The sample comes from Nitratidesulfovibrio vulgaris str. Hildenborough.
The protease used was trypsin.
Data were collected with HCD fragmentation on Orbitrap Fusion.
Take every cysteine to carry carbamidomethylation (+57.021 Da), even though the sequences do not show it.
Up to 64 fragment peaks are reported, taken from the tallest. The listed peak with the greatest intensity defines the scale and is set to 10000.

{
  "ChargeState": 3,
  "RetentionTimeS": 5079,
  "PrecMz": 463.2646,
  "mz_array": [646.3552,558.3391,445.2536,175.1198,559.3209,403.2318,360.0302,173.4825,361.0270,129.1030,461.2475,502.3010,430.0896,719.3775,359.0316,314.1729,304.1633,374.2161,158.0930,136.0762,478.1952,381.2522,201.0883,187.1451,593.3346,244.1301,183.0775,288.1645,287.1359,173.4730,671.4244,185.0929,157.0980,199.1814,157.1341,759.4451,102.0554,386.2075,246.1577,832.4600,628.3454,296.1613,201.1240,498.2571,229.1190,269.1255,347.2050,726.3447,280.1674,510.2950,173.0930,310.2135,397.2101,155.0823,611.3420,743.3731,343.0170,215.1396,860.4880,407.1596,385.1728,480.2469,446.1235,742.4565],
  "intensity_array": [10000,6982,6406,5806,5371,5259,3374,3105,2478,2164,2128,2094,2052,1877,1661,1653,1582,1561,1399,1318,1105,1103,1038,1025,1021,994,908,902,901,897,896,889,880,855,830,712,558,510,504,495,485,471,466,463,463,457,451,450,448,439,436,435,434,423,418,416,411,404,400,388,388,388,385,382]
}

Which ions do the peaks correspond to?
175.1198 [y1], 304.1633 [y2], 403.2318 [y3], 502.3010 [y4], 559.3209 [y5], 280.1674 [y5++], 646.3552 [y6], 759.4451 [y7], 860.4880 [y8], 201.0883 [b2], 314.1729 [b3], 158.0930 [y1-NH3], 287.1359 [y2-NH3], 386.2075 [y3-NH3], 628.3454 [y6-H2O], 183.0775 [b2-H2O], 296.1613 [b3-H2O], 510.2950 [b5-H2O], 611.3420 [b6-H2O], 102.0554 [a1], 173.0930 [a2], 129.1030 [internal GV-CO], 157.0980 [internal GV], 187.1451 [internal LT-CO], 201.1240 [internal LS], 215.1396 [internal LT], 229.1190 [internal VE], 244.1301 [internal SGV]

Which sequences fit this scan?
- EALLTTLSGVVER, probability 0.99

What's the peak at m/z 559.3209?
m/z 559.3209 corresponds to y5, i.e. the last 5 residues (GVVER), charge 1+.

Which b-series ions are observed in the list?
b2 and b3.